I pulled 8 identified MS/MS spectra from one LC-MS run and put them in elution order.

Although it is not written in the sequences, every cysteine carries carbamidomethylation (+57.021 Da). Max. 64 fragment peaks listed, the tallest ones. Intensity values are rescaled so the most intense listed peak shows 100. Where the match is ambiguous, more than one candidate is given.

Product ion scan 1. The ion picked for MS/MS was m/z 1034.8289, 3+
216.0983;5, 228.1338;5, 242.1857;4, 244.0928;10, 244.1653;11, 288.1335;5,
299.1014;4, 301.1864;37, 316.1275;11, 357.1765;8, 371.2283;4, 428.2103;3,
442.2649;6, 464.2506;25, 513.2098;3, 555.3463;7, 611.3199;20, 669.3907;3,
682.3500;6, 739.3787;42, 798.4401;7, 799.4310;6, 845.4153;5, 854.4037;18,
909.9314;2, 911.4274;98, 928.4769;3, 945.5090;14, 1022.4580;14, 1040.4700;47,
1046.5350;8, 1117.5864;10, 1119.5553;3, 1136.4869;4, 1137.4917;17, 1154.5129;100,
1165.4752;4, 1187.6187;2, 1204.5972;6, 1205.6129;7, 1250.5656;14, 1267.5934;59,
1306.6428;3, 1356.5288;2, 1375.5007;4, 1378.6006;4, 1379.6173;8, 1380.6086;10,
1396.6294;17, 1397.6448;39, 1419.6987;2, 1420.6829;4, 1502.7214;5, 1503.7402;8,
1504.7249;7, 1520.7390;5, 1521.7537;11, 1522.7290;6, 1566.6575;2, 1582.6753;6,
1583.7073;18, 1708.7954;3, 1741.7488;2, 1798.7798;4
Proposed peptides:
* LKEALNEFTASTGGTWELNEGDGAFYGPK | 99%
Calculated monoisotopic mass: 3101.4618 Da | Error: +1.0 ppm | Matched intensity: 83%
Peak assignments: y11 (1154.5129); y9 (911.4274); y12 (1267.5934); y10 (1040.4700); y7 (739.3787); y3 (301.1864); y4 (464.2506); y5 (611.3199); y8 (854.4037); y13 (1396.6294); y11-NH3 (1137.4917); y12-NH3 (1250.5656); b8 (945.5090); y10-H2O (1022.4580); y2 (244.1653); int. WE (316.1275); int. NE (244.0928); y13-NH3 isotope (1380.6086); b10 (1117.5864); y13-NH3 (1379.6173); int. LNE (357.1765); b15-NH3 (1503.7402); b9 (1046.5350); b5 (555.3463); b7 (798.4401); y6 (682.3500); b11 (1204.5972); b4 (442.2649); b15-H2O (1502.7214); int. TW (288.1335); b15 (1520.7390); int. LN (228.1338); int. TGG (216.0983); b16-NH3^2 (845.4153); y13-H2O (1378.6006); b2 (242.1857); b3 (371.2283); y11-H2O (1136.4869); b6 (669.3907); b8-NH3 (928.4769); int. EALN (428.2103); b17-NH3^2 (909.9314); b14 (1419.6987)

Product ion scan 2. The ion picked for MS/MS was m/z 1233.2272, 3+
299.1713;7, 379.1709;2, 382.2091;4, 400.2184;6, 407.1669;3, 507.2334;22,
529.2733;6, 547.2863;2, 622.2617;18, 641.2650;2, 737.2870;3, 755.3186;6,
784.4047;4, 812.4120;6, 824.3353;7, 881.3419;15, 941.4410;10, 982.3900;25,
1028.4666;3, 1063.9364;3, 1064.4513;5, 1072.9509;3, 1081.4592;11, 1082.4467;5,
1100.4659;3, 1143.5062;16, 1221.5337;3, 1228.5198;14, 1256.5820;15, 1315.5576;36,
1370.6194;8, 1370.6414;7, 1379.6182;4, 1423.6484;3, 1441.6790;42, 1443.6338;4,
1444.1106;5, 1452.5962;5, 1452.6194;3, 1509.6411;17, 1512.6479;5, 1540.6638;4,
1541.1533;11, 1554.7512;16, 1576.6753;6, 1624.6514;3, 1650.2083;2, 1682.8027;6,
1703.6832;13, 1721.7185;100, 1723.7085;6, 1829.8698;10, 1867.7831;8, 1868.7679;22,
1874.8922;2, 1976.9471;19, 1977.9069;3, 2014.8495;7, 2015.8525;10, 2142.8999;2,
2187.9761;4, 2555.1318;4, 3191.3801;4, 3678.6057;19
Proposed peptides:
* AVQTFAGHESDINAIQFFPDGHSFVTGSDDATCR | 99%
Calculated monoisotopic mass: 3696.6539 Da | Error: +1.6 ppm | Matched intensity: 86%
Peak assignments: y16 (1721.7185); b14 (1441.6790); y12 (1315.5576); y9 (982.3900); y4 (507.2334); y17 (1868.7679); b18 (1976.9471); y5 (622.2617); y14 (1509.6411); b15 (1554.7512); b11 (1143.5062); b12 (1256.5820); y8 (881.3419); y11 (1228.5198); y16-H2O (1703.6832); y10 (1081.4592); y28^2 isotope (1541.1533); y18 (2015.8525); b9 (941.4410); b17 (1829.8698); y25-NH3^2 (1370.6194); y7 (824.3353); b3 (299.1713); b13 (1370.6414); b8 (812.4120); b16 (1682.8027); b5-H2O (529.2733); b4 (400.2184); y14^2 (755.3186); y10-NH3 (1064.4513); y23 (2555.1318); b4-H2O (382.2091); y28^2 (1540.6638); b30 (3191.3801); a8 (784.4047); y26^2 (1443.6338); y13 (1452.6194); y15 (1624.6514); y6 (737.2870); y22^2 (1221.5337); int. PDGH (407.1669); b14-H2O (1423.6484); y19-NH3^2 (1063.9364); b10 (1028.4666); b5 (547.2863); int. PDGHSF (641.2650)

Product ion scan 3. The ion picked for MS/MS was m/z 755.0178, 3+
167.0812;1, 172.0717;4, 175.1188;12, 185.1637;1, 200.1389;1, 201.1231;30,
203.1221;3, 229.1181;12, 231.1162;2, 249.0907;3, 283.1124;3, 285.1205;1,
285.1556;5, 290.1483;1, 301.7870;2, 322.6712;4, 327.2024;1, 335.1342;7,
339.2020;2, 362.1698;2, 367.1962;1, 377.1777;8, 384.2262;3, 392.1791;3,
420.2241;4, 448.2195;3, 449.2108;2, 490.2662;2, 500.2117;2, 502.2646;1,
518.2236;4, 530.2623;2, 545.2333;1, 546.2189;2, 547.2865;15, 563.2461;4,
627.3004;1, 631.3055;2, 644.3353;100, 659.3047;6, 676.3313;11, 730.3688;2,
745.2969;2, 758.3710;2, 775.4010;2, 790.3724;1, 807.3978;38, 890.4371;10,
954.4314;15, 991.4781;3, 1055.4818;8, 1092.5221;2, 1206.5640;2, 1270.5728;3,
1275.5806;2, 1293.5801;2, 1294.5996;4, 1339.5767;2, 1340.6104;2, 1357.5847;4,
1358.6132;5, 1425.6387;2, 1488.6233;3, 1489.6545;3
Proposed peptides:
* DLYGNIVMSGGTTM(+15.99)YPGLSDR | 99%
Calculated monoisotopic mass: 2262.0297 Da | Error: +0.8 ppm | Matched intensity: 86%
Peak assignments: y6 (644.3353); y7 (807.3978); a2 (201.1231); y5 (547.2865); y8 (954.4314); b2 (229.1181); y1 (175.1188); b6 (676.3313); y8-CH4SO (890.4371); y3 (377.1777); y9 (1055.4818); int. YGN (335.1342); b6-NH3 (659.3047); int. GNI (285.1556); y13 (1357.5847); y6^2 (322.6712); b5 (563.2461); int. GN (172.0717); int. LYGN (448.2195); y9-CH4SO (991.4781); y14 (1488.6233); int. VM-CO (203.1221); y12 (1270.5728); int. TM(+15.99) (249.0907); b3 (392.1791); int. GNIV (384.2262); y4 (490.2662); b5-NH3 (546.2189); b7 (775.4010); y13-H2O (1339.5767); b7-NH3 (758.3710); b4 (449.2108); y5-NH3 (530.2623); int. VM (231.1162); int. NIV (327.2024); y7-NH3 (790.3724); b5-H2O (545.2333); y2 (290.1483); y6-NH3 (627.3004)

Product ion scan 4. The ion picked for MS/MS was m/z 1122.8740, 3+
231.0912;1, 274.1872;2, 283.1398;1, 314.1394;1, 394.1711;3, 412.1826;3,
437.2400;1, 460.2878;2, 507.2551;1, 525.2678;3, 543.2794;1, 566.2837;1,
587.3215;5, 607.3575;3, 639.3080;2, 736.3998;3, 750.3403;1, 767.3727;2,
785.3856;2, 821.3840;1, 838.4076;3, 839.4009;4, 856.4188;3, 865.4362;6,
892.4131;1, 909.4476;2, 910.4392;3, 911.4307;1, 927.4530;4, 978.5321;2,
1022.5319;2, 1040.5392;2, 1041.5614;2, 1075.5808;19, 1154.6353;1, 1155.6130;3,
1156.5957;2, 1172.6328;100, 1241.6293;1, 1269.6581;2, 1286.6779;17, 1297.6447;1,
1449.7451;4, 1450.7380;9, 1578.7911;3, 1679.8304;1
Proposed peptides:
* EAGATLNQAAIDSQSETTEYNPPIEEFSVVR | 99%
Calculated monoisotopic mass: 3365.5899 Da | Error: +3.0 ppm | Matched intensity: 86%
Peak assignments: y10 (1172.6328); y9 (1075.5808); y11 (1286.6779); y7 (865.4362); y12 (1449.7451); b10 (927.4530); b9-NH3 (839.4009); y5 (607.3575); b9 (856.4188); y13 (1578.7911); y6 (736.3998); y10-NH3 (1155.6130); b6-H2O (525.2678); b9-H2O (838.4076); b5-H2O (412.1826); b10-NH3 (910.4392); b8-H2O (767.3727); b11 (1040.5392); y4 (460.2878); y11-NH3 (1269.6581); b8 (785.3856); y8 (978.5321); y2 (274.1872); b11-H2O (1022.5319); b10-H2O (909.4476); b7-H2O (639.3080); y14 (1679.8304); int. PPIE (437.2400); y10-H2O (1154.6353); b6 (543.2794); int. PPIEE (566.2837)

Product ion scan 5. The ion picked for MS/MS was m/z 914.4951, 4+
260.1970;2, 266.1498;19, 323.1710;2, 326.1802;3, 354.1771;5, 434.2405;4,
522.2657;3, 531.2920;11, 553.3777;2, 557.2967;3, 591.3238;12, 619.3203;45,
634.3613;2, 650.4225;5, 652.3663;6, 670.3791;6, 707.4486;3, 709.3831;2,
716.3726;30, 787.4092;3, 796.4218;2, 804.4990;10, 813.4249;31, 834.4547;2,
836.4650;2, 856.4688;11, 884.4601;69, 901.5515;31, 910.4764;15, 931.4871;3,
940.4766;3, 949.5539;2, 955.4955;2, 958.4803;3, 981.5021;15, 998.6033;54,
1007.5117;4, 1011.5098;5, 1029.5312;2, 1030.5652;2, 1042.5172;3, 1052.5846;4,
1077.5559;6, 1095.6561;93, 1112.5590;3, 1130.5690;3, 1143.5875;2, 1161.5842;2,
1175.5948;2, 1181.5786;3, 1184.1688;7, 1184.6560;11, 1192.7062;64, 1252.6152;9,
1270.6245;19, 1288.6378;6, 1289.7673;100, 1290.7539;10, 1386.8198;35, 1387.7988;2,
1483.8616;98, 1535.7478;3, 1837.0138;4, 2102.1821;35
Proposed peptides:
* EVVQTLGSGSATSAPPAPPAPAGGAPPPPPPPPGPPPVLK | 99%
Calculated monoisotopic mass: 3653.9457 Da | Error: +1.5 ppm | Matched intensity: 68%
Peak assignments: y13 (1289.7673); y15 (1483.8616); y11 (1095.6561); y12 (1192.7062); y10 (998.6033); y23 (2102.1821); y14 (1386.8198); y9 (901.5515); b14-H2O (1270.6245); int. APP (266.1498); int. PPAPPA (531.2920); y8 (804.4990); y26^2 (1184.1688); b6-H2O (652.3663); b14 (1288.6378); b6 (670.3791); int. PAGGA (354.1771); y6 (650.4225); b11-H2O (1011.5098); y20 (1837.0138); int. PAPPA (434.2405); b5 (557.2967); y7 (707.4486); b10 (958.4803); b12-H2O (1112.5590); b17-H2O (1535.7478); b10-H2O (940.4766); b12 (1130.5690); y2 (260.1970); int. GAPP (323.1710); b7-H2O (709.3831); b8-H2O (796.4218); y5 (553.3777); b11 (1029.5312)

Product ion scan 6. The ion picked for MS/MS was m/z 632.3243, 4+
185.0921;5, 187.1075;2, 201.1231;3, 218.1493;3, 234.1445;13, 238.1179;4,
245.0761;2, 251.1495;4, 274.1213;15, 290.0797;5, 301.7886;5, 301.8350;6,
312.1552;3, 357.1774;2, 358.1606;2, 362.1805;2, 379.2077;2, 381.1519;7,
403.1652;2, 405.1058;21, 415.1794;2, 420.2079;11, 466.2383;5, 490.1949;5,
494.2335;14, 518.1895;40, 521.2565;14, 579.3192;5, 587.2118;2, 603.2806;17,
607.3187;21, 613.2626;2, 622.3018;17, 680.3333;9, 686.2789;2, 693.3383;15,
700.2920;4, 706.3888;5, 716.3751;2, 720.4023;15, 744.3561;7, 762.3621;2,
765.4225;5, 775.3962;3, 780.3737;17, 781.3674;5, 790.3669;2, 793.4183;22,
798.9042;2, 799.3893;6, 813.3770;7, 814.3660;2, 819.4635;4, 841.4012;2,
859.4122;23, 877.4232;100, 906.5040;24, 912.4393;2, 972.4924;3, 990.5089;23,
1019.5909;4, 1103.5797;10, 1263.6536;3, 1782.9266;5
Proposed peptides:
* ICEDILSVLDQHLIPSATTGESK | 99%
Calculated monoisotopic mass: 2525.2683 Da | Error: -0.1 ppm | Matched intensity: 67%
Peak assignments: y9 (877.4232); b4 (518.1895); y9-H2O (859.4122); y10 (990.5089); int. CED (405.1058); y8 (780.3737); y6 (622.3018); y7 (693.3383); b2 (274.1213); y5 (521.2565); int. LDQH (494.2335); y2 (234.1445); y4 (420.2079); y11 (1103.5797); int. DQH (381.1519); b7-H2O (813.3770); b6 (744.3561); y17 (1782.9266); int. PS (185.0921); a4 (490.1949); int. CE (290.0797); int. HL (251.1495); int. LS (201.1231); y10-H2O (972.4924); y15^2 (798.9042); y8-H2O (762.3621); int. EDI (358.1606); b3 (403.1652); int. SV (187.1075); int. ED (245.0761); b8-H2O (912.4393); int. QHL (379.2077); b5-H2O (613.2626); int. LDQ (357.1774)

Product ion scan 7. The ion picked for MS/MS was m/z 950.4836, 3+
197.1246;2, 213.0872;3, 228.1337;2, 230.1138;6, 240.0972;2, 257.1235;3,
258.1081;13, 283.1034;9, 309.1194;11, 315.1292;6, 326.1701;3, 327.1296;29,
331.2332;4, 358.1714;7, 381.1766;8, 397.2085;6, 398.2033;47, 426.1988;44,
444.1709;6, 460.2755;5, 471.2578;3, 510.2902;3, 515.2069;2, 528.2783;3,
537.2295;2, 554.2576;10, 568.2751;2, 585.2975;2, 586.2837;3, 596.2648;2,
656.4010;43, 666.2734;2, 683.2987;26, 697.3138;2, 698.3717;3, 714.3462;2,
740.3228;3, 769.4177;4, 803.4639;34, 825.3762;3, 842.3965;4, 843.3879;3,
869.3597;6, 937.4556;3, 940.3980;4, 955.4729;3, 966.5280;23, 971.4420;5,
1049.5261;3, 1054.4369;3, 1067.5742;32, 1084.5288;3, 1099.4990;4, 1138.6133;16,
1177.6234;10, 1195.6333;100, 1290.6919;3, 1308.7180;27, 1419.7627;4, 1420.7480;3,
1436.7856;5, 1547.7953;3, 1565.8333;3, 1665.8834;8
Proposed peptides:
* QTNVQEGEAGGITQQIGATYFPVEAIK | 90%
Calculated monoisotopic mass: 2848.4243 Da | Error: +1.6 ppm | Matched intensity: 77%
Peak assignments: y11 (1195.6333); b4-NH3 (426.1988); y6 (656.4010); y7 (803.4639); y9 (1067.5742); b3-NH3 (327.1296); y12 (1308.7180); b6-NH3 (683.2987); y8 (966.5280); y10 (1138.6133); int. QE (258.1081); y11-H2O (1177.6234); b5-NH3 (554.2576); y15 (1665.8834); int. TQQ (358.1714); int. PVEA (397.2085); b2 (230.1138); b8-NH3 (869.3597); int. QEGE (444.1709); int. QEG (315.1292); y13 (1436.7856); y4 (460.2755); y3 (331.2332); b9-NH3 (940.3980); int. PVE (326.1701); b2-NH3 (213.0872); b7-NH3 (740.3228); b11-NH3 (1054.4369); int. PVEAI (510.2902); y14-NH3 (1547.7953); int. QQ (257.1235); int. ITQQ (471.2578); int. VQ (228.1337); int. QE-H2O (240.0972)

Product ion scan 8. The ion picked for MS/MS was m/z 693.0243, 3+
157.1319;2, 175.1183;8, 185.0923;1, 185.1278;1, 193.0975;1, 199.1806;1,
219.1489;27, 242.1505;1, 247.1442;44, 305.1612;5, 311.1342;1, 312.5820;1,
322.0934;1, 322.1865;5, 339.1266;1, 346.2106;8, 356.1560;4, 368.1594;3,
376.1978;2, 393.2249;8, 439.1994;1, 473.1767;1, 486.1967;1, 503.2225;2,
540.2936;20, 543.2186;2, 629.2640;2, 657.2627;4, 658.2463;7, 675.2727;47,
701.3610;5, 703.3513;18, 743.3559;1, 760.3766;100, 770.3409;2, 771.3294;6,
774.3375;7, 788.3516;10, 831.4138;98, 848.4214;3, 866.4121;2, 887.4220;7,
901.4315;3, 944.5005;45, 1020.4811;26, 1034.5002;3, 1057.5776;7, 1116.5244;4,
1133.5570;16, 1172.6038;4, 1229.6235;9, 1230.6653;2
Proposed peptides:
* FVVPSGNFGDILAGYFAFR | 99%
Calculated monoisotopic mass: 2076.0469 Da | Error: +2.0 ppm | Matched intensity: 81%
Peak assignments: y6 (760.3766); y7 (831.4138); y8 (944.5005); b2 (247.1442); a2 (219.1489); b10 (1020.4811); y4 (540.2936); y5 (703.3513); b11 (1133.5570); y11 (1229.6235); y1 (175.1183); b3 (346.2106); y3 (393.2249); y9 (1057.5776); b7 (701.3610); y2-NH3 (305.1612); y2 (322.1865); int. PSGN (356.1560); y10 (1172.6038); b11-NH3 (1116.5244); b8 (848.4214); int. GYF (368.1594); int. PSGNF (503.2225); y16^2 (866.4121); y3-NH3 (376.1978); int. LA-CO (157.1319); y6-NH3 (743.3559); int. LA (185.1278); int. LAG (242.1505); int. AGYF (439.1994); int. PS (185.0923)

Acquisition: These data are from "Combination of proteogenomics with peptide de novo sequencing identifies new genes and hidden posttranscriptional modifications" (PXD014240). Sample from Sordaria macrospora. Experimental condition: strain: R19027 (wild type); genotype: wild type; genome: PRJNA391581; material: mycelium; time: 7 days; medium: BMM liquid medium; method: trypsin digestion, pH 8. The peptides come from proteins digested with trypsin.